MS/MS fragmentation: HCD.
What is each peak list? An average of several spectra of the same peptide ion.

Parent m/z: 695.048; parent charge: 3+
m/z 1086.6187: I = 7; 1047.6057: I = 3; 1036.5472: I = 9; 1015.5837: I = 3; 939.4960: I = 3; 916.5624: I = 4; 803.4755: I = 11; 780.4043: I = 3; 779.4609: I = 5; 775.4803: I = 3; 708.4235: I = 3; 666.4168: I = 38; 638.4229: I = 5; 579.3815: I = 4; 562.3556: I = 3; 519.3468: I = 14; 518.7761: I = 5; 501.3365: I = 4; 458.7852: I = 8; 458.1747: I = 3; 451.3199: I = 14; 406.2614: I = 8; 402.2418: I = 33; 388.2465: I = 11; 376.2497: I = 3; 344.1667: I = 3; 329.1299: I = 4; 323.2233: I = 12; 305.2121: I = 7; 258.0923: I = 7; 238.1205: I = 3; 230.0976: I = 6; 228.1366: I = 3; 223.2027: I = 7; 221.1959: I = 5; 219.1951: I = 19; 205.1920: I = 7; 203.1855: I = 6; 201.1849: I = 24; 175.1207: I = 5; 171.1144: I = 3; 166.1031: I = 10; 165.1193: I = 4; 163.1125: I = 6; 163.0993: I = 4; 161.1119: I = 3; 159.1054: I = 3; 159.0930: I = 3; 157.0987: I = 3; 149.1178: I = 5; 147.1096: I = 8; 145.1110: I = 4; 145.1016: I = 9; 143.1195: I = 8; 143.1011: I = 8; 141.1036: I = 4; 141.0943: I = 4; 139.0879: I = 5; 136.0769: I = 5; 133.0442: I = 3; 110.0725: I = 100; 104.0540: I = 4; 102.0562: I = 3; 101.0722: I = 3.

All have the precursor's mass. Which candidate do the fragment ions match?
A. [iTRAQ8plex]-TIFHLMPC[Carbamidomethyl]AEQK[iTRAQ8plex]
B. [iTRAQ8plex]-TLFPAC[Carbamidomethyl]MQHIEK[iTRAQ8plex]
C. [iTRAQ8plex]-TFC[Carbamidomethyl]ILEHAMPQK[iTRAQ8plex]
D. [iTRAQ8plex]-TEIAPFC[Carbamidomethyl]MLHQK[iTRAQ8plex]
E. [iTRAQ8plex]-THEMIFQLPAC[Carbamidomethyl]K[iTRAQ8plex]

A: [iTRAQ8plex]-TIFHLMPC[Carbamidomethyl]AEQK[iTRAQ8plex]. Looking at matched b and y ions, we get 15 for A, 4 for B, 5 for C, 3 for D and 3 for E.

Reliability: 0.99
Labelled peaks:
  451.32 y1
  579.38 y2
  708.42 y3
  779.46 y4
  939.50 y5
  1036.55 y6
  518.78 y6 2+
  406.26 b1
  519.35 b2
  666.42 b3
  803.48 b4
  402.24 b4 2+
  916.56 b5
  458.79 b5 2+
  1047.61 b6
  562.36 y2-NH3
  501.34 b2-H2O
  638.42 a3
  775.48 a4
  230.10 int(PC[Carbamidomethyl]-CO)
  258.09 int(PC[Carbamidomethyl])
  329.13 int(PC[Carbamidomethyl]A)
  458.17 int(PC[Carbamidomethyl]AE)
  101.07 imm Q
  102.06 imm E
  104.05 imm M
  110.07 imm H
  133.04 imm C(cam)
  305.21 cleaved tag